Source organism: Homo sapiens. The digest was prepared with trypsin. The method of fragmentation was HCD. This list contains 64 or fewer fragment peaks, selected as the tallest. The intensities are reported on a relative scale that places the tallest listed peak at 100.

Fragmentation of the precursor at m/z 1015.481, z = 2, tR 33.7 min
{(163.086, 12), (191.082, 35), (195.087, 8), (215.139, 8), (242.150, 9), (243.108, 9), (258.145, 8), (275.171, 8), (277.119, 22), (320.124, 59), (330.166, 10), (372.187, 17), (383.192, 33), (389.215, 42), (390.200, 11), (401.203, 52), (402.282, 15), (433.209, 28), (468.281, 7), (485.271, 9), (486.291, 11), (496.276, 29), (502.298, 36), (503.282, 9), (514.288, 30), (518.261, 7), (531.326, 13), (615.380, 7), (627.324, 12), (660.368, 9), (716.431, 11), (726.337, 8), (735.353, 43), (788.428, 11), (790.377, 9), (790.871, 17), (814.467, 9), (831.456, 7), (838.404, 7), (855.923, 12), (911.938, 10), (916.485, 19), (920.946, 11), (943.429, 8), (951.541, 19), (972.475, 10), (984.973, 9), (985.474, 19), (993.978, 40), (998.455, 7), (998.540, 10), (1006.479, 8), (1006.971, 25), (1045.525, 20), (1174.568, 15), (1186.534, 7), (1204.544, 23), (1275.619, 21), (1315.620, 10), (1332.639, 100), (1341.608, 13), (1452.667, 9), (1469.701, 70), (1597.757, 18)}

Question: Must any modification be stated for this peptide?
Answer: Yep: carbamylation on the N-terminus.

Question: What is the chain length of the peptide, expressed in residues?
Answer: It contains 16 residues.

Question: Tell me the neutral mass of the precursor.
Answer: Result 2028.947 Da; calc: (m/z − 1.00728) × 2.

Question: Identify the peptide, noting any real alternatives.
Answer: [Carbamyl]-FELQHGTEEQQEEVRK
Certainty: secure, 99%
Also possible: none

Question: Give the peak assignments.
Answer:
| m/z | ion |
|---|---|
| 402.282 | y3 |
| 531.326 | y4 |
| 660.368 | y5 |
| 788.428 | y6 |
| 916.485 | y7 |
| 1045.525 | y8 |
| 1174.568 | y9 |
| 1275.619 | y10 |
| 1332.639 | y11 |
| 1469.701 | y12 |
| 735.353 | y12^2 |
| 1597.757 | y13 |
| 855.923 | y14^2 |
| 191.082 | b1 |
| 320.124 | b2 |
| 433.209 | b3 |
| 1315.620 | y11-NH3 |
| 1452.667 | y12-NH3 |
| 790.377 | y13-H2O^2 |
| 790.871 | y13-NH3^2 |
| 911.938 | y15-NH3^2 |
| 163.086 | a1 |
| 1006.479 | p-H2O^2 |
| 1006.971 | p-NH3^2 |
| 195.087 | HG internal |
| 242.150 | LQ internal |

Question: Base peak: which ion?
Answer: The identity of the m/z 1332.639 peak is y11: the last 11 residues (GTEEQQEEVRK), charge 1+.